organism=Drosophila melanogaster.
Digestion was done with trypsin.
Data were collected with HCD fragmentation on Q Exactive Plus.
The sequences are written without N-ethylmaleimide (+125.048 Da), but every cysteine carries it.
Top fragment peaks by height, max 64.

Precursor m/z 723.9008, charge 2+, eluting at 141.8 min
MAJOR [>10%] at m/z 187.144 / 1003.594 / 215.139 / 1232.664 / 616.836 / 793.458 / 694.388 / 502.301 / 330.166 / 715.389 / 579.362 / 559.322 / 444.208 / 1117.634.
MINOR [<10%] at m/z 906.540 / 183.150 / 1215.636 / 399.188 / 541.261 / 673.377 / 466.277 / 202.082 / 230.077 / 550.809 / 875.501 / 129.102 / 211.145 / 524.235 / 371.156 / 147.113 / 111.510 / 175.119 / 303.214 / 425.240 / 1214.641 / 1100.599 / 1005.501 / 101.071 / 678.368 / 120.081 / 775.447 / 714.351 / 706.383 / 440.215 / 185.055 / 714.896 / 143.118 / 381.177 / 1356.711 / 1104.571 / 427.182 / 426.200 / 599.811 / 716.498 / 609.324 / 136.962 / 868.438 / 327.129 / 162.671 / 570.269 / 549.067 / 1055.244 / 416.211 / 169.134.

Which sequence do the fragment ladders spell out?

The 2+ precursor ion, m/z 723.9008, has neutral mass 1445.787 Da.

y series from the C-terminal end, starting value H2O + H+ (19.018):
y1 147.113: +128.095 = K
y2 303.214: +156.101 = R
y3 466.277: +163.063 = Y
y4 579.362: +113.085 = L/I
y5 694.388: +115.026 = D
y6 793.458: +99.070 = V
y7 906.540: +113.082 = L/I
y8 1003.594: +97.054 = P
y9 1117.634: +114.040 = N
y10 1232.664: +115.030 = D
Between the last y ion and the whole peptide (MH+): 214.13 = possibly L/I + T (order not shown)

b ions: N-terminus first, starting mass one proton (1.007):
b2 215.139: +214.132 = possibly L/I + T (order not shown)
b3 330.166: +115.027 = D
b4 444.208: +114.042 = N
b5 541.261: +97.053 = P
b ion 868.438: +327.177 = a gap that this step does not resolve

What the steps support is [214.132 Da]DNPLVDLYRK; they leave the rest open. L stands for leucine or isoleucine, which have the same mass.

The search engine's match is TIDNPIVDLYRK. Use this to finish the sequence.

The gap of 214.132 is TI, calculated 214.132.
Its calculated mass is 1445.788 Da, and the precursor gives 1445.787.

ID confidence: high
What each peak is:
129.102 y1-H2O
147.113 y1
183.150 int. PI-CO
187.144 a2
202.082 int. DN-CO
211.145 int. PI
215.139 b2
230.077 int. DN
303.214 y2
327.129 int. DNP
330.166 b3
416.211 a4
425.240 int. PIVD
426.200 b4-H2O
427.182 b4-NH3
440.215 int. IDNP
444.208 b4
466.277 y3
502.301 y8++
524.235 b5-NH3
541.261 b5
550.809 y9-NH3++
559.322 y9++
579.362 y4
616.836 y10++
673.377 y11++
694.388 y5
714.896 precursor-H2O++
715.389 precursor-NH3++
775.447 y6-H2O
793.458 y6
868.438 b8
906.540 y7
1003.594 y8
1117.634 y9
1215.636 y10-NH3
1232.664 y10